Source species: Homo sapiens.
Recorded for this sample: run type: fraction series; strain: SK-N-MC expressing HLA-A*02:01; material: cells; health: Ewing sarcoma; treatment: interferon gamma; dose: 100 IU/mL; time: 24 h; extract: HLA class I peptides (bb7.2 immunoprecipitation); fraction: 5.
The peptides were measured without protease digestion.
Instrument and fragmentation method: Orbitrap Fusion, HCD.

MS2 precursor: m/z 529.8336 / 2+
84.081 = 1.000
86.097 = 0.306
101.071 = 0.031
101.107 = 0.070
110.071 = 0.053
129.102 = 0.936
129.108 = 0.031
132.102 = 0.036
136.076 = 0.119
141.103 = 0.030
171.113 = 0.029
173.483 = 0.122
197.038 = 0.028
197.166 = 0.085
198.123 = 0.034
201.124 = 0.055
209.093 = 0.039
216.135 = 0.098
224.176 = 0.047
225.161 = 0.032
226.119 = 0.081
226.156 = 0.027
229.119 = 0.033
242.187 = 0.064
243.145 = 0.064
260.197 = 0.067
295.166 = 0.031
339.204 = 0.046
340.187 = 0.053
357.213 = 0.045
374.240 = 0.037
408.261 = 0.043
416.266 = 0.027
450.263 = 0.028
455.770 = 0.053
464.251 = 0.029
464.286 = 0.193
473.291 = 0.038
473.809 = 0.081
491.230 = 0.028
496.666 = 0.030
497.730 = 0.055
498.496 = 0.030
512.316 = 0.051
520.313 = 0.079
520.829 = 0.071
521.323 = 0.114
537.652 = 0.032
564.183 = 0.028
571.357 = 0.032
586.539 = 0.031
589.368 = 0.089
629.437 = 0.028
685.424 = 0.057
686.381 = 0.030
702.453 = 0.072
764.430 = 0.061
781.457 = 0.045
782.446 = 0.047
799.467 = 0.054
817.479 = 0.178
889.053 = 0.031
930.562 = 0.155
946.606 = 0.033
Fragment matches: y1 +L 132.102, y2 +K 260.197, y3 +N 374.240, y5 +SK 589.368, y6 +L 702.453, y7 +D 817.479, y8 +L 930.562, b2 +KL 242.187, b3 +D 357.213, b6 +LSK 685.424, b7 +N 799.467, b8(2+) +K 464.286, y5-H2O 571.357, b2-H2O 224.176, b2-NH3 225.161, b3-H2O 339.204, b3-NH3 340.187, b7-H2O 781.457, b7-NH3 782.446, b8-NH3(2+) 455.770, a1 101.107, precursor-H2O(2+) 520.829, precursor-NH3(2+) 521.323, imm(K-NH3) 84.081, imm(L/I) 86.097
Possible identities:
  KLDLSKNKL [0.99]
Modifications: none | Molecular formula: C47H87N13O14 | Calculated monoisotopic mass: 1057.6495 Da | Precursor mass error: +2.9 ppm | Backbone bonds with an ion: 7 of 8 | Source protein: Leucine-rich repeat-containing protein 59 (LRRC59, Q96AG4) | Location: 66-74 | Species: Homo sapiens | Stretches of unproven order: S5-K6